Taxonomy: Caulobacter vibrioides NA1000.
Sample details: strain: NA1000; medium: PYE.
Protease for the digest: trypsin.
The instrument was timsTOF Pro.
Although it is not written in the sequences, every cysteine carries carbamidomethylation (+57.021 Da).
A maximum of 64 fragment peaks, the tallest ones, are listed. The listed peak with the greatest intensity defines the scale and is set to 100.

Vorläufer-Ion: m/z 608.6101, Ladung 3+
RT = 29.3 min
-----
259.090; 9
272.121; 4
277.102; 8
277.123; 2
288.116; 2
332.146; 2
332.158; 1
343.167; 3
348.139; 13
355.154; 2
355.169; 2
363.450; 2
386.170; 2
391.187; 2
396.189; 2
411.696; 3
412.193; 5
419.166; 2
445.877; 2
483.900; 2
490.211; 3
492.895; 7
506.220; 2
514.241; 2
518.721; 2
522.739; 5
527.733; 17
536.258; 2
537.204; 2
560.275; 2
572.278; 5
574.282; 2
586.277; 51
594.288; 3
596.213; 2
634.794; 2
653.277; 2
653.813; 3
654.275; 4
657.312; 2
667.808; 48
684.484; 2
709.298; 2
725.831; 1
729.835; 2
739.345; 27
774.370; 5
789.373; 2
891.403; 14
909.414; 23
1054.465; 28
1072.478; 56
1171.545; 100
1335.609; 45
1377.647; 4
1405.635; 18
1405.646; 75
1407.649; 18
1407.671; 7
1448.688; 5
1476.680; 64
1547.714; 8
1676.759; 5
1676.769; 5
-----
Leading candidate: RGDGHADLSYVYAAAEE 99%
Molecular formula: C78H114N22O29
Calculated mass: 1822.8122 Da
Matched intensity: 74%
Backbone bonds with an ion: 10 of 16
Precursor neutral mass: 1822.808 Da
Peptide ends: one end was not made by the enzyme
Peaks accounted for: 1171.55 (b11) | 1405.65 (b13) | 1476.68 (b14) | 1072.48 (b10) | 586.28 (b11++) | 667.81 (b12++) | 1054.47 (b10-H2O) | 909.41 (b9) | 527.73 (b10-H2O++) | 891.40 (b9-H2O) | 348.14 (y3) | 259.09 (y2-H2O) | 1547.71 (b15) | 277.10 (y2) | 1676.77 (b16) | 1448.69 (a14) | 774.37 (b15++) | 1377.65 (a13) | 272.12 (int(AAE)) | 411.70 (b8++) | 490.21 (y5) | 709.30 (b7) | 355.15 (b7++) | 653.28 (y6) | 729.84 (b14-H2O++)